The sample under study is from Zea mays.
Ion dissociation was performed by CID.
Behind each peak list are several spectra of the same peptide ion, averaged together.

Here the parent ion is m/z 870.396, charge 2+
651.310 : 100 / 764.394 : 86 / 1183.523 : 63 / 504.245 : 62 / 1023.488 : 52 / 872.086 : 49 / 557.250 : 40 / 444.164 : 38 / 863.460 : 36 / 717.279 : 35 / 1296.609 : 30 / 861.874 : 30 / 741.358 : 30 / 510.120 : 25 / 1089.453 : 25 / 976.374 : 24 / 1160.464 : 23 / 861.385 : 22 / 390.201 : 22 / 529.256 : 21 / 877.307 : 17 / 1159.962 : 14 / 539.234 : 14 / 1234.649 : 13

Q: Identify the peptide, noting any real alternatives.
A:
  GDAAELC(+57.02)C(+57.02)VLFNNTR: 99%

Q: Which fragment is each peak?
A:
390.20,y3
504.25,y4
651.31,y5
764.39,y6
863.46,y7
1023.49,y8
1183.52,y9
1296.61,y10
444.16,b5
557.25,b6
717.28,b7
877.31,b8
976.37,b9
1089.45,b10
539.23,b6-H2O
529.26,a6
861.39,precursor-H2O++
861.87,precursor-NH3++

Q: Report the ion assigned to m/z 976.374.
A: At m/z 976.374 the ion is b9, which denotes the first 9 residues (GDAAELCCV), charge 1+.

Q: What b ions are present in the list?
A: b5, b6, b7, b8, b9 and b10.

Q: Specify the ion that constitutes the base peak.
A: Identity of m/z 651.310: y5 - the last 5 residues (FNNTR), charge 1+.